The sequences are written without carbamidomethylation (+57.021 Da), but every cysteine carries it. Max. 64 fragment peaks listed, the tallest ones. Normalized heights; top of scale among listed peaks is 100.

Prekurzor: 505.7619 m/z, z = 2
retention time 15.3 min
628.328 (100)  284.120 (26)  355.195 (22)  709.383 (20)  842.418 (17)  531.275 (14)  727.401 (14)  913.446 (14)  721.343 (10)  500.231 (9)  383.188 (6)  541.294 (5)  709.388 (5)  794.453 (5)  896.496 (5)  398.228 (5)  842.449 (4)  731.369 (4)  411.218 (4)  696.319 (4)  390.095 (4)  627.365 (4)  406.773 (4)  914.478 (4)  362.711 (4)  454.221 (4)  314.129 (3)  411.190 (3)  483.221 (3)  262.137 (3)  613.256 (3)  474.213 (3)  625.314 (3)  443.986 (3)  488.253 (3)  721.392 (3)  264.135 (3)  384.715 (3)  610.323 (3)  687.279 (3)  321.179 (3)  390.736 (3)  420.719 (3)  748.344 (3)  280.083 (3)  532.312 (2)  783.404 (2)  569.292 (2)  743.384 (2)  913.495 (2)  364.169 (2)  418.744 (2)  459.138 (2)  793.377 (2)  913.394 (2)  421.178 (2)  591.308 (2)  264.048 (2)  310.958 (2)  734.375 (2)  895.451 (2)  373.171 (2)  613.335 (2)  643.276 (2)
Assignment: PADVPPSEAK
Certainty: 0.99
Modified residues: none | Mass error: +1.2 ppm | Bonds covered: 6 of 9 | Protein match: Multifunctional fatty acid oxidation complex subunit alpha FadJ (CCNA_00074, A0A0H3C4F3) | Protein positions: 315-324 | Organism: Caulobacter vibrioides
Fragment annotation:
628.328 (100) [y6]  284.120 (26) [b3]  355.195 (22) [y7-H2O^2]  709.383 (20) [?]  842.418 (17) [y8]  531.275 (14) [y5]  727.401 (14) [y7]  913.446 (14) [y9]  721.343 (10) [?]  500.231 (9) [?]  383.188 (6) [b4]  541.294 (5) [?]  709.388 (5) [y7-H2O]  794.453 (5) [?]  896.496 (5) [?]  398.228 (5) [?]  842.449 (4) [?]  731.369 (4) [?]  411.218 (4) [?]  696.319 (4) [?]  390.095 (4) [?]  627.365 (4) [?]  406.773 (4) [?]  914.478 (4) [?]  362.711 (4) [?]  454.221 (4) [?]  314.129 (3) [?]  411.190 (3) [?]  483.221 (3) [?]  262.137 (3) [?]  613.256 (3) [?]  474.213 (3) [?]  625.314 (3) [?]  443.986 (3) [?]  488.253 (3) [?]  721.392 (3) [?]  264.135 (3) [?]  384.715 (3) [?]  610.323 (3) [y6-H2O]  687.279 (3) [?]  321.179 (3) [?]  390.736 (3) [?]  420.719 (3) [?]  748.344 (3) [?]  280.083 (3) [?]  532.312 (2) [?]  783.404 (2) [?]  569.292 (2) [?]  743.384 (2) [?]  913.495 (2) [?]  364.169 (2) [?]  418.744 (2) [?]  459.138 (2) [?]  793.377 (2) [b8]  913.394 (2) [?]  421.178 (2) [?]  591.308 (2) [?]  264.048 (2) [?]  310.958 (2) [?]  734.375 (2) [?]  895.451 (2) [y9-H2O]  373.171 (2) [?]  613.335 (2) [?]  643.276 (2) [?]

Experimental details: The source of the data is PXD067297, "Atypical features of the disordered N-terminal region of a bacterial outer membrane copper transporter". The sample was taken from Caulobacter vibrioides NA1000. The sample: strain: NA1000; medium: PYE. Cleaved with trypsin. Instrument = timsTOF Pro.